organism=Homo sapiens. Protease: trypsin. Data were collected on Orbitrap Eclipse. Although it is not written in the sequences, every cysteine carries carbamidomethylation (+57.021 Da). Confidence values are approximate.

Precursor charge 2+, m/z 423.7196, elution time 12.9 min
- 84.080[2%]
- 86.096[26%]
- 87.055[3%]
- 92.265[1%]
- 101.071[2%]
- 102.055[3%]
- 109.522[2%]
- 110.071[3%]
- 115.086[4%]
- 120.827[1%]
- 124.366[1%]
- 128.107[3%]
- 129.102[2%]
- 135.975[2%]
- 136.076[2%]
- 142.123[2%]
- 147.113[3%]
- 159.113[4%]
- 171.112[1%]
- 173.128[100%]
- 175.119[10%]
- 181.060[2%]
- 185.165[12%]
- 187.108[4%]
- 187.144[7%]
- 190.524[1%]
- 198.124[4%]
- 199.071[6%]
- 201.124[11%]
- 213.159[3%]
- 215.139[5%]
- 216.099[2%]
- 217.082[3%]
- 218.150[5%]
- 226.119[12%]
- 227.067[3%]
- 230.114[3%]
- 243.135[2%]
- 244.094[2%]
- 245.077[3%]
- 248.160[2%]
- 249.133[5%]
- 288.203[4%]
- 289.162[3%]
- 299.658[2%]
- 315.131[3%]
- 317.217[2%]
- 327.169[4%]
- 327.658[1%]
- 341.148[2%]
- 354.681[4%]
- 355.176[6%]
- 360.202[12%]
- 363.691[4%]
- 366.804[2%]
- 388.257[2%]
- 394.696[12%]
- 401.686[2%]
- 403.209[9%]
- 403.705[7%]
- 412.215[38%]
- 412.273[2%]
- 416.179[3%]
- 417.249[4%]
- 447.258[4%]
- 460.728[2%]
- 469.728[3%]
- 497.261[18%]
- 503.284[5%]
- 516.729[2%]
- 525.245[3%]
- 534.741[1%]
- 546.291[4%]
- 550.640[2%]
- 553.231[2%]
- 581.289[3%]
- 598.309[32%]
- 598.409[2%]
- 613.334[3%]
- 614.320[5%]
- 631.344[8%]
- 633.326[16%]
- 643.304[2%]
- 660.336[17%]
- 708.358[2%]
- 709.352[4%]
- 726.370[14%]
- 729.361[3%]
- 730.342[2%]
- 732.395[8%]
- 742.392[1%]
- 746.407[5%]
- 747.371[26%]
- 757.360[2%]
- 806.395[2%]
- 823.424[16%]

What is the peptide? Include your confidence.
VSNEELR (very strong)

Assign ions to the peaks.
- y6, 747.371
- imm(L/I), 86.096
- y5, 660.336
- y1, 175.119
- y4, 546.291
- y2, 288.203
- y3, 417.249
- b2, 187.108
- a2, 159.113
- imm(N), 87.055
- y6-H2O, 729.361
- imm(E), 102.055
- y6-NH3, 730.342
- y5-NH3, 643.304

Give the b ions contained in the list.
b2.

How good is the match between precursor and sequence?
The m/z should be 423.7194 in theory, so the error is +0.4 ppm.